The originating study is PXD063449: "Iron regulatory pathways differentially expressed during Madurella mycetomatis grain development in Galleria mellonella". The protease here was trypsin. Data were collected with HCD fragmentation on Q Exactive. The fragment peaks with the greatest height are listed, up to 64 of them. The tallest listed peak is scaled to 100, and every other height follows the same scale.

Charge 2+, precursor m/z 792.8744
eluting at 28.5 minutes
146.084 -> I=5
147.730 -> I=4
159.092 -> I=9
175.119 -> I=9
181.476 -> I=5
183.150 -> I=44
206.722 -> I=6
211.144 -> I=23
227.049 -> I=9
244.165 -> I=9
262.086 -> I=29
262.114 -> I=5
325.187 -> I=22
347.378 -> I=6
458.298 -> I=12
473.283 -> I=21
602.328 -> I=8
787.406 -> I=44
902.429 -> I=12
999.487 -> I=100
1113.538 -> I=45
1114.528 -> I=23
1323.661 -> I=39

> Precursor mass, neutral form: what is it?
A neutral mass of 1583.734 Da follows from (m/z − 1.00728) × 2.

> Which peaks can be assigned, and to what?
[(175.119, "y1+"), (183.150, "int PI-CO"), (211.144, "int PI"), (262.086, "b2+"), (325.187, "int PIN"), (473.283, "y4+"), (602.328, "y5+"), (787.406, "y7+"), (902.429, "y8+"), (999.487, "y9+"), (1113.538, "y10+"), (1323.661, "y12+")]

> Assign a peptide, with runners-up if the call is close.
{"TC[+57.0215]PINPDNAELGQR": "almost certain, 99%"}

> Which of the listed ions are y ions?
y1, y4, y5, y7, y8, y9, y10 and y12.

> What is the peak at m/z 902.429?
The signal at m/z 902.429 corresponds to y8+, namely the last 8 residues (DNAELGQR), charge 1+.

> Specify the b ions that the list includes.
b2.